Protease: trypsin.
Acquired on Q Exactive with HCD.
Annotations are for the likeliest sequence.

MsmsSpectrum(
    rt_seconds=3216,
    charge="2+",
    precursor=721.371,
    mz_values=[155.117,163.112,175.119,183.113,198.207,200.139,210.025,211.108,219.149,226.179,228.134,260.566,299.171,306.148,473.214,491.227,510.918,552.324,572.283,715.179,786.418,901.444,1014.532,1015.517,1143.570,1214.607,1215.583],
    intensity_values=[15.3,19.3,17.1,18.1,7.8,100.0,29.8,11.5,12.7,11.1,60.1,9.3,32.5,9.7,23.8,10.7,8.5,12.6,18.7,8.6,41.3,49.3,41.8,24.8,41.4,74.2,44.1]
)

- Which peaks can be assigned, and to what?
  y1+ +R 175.119; y6+ 786.418; y7+ +D 901.444; y8+ +I 1014.532; y9+ +E 1143.570; y9++ 572.283; y10+ +A 1214.607; b2+ +NL 228.134; b3+ +A 299.171; b2-NH3+ 211.108; a2+ 200.139

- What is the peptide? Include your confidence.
  #1 NLAEIDSFYTIR	firm